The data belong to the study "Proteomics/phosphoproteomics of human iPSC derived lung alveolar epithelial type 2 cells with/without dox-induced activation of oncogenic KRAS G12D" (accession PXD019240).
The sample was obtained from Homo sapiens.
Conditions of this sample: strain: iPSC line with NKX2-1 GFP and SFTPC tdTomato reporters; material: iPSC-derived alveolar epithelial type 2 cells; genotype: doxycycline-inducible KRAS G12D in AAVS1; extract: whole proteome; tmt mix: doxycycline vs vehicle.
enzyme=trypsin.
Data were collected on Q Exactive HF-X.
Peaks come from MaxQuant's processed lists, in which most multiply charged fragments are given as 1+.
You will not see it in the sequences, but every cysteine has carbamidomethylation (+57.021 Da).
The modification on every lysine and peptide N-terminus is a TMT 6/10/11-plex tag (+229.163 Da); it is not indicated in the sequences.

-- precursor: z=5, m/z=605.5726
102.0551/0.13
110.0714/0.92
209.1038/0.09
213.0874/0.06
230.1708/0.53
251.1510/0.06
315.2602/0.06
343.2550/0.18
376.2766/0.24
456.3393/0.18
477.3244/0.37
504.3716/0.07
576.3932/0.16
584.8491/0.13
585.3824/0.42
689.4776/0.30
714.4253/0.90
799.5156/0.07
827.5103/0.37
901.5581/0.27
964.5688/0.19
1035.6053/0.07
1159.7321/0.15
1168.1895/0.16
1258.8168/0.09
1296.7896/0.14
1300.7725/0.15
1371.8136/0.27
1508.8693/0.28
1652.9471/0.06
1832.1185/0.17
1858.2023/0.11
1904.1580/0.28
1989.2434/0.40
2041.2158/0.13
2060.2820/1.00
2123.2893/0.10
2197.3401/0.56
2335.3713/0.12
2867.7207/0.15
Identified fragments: 376.28 is y1+, 477.32 is y2+, 576.39 is y3+, 689.48 is y4+, 901.56 is y6+, 1258.82 is y7+, 1858.20 is y10+, 1989.24 is y11+, 2060.28 is y12+, 2197.34 is y13+, 343.26 is b1+, 456.34 is b2+, 585.38 is b3+, 714.43 is b4+, 827.51 is b5+, 964.57 is b6+, 1035.61 is b7+, 1652.95 is b10+, 2123.29 is b12+, 2335.37 is b14+, 1168.19 is b14++, 315.26 is a1+, 799.52 is a5+, 209.10 is int(HA), 213.09 is int(PD), 251.15 is int(IH), 102.06 is immonium E, 110.07 is immonium H, 230.17 is whole tag
Top candidate: LLEEIHAMKELKPDIVTK - confident
Molecular formula: C127[13C]16H243N27[15N]4O36S
Calculated mass: 3022.8276 Da
Matched intensity: 81%
Neutral mass: 3022.827 Da
Order not fixed by the main ion series: K9-E10, P13-D14